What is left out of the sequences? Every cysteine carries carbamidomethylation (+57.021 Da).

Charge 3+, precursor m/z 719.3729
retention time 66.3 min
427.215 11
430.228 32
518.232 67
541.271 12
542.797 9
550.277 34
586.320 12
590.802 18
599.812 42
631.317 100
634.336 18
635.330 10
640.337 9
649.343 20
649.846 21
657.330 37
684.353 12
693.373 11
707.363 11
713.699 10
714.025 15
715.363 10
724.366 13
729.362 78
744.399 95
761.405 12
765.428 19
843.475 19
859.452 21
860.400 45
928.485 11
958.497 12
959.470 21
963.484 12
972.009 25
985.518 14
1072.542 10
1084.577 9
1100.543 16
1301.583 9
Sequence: NVASLH(+15.99)IYGINDVLINNDR
Estimated confidence: very low, 30%
Alternatives: something unlisted, medium, 70%
Precursor neutral mass: 2155.097 Da
Interpreted peaks: 631.317 (y5) | 744.399 (y6) | 518.232 (y4) | 599.812 (b11^2) | 657.330 (b12^2) | 972.009 (y17^2) | 843.475 (y7) | 590.802 (b11-H2O^2) | 958.497 (y8) | 963.484 (y17-NH3^2) | 1072.542 (y9) | 713.699 (p-NH3^3) | 1084.577 (b10) | 542.797 (b10^2)

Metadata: The sample was obtained from Adineta vaga. Experimental condition: material: whole animal soluble protein extract. Digestion protease: trypsin. Measured on timsTOF Pro.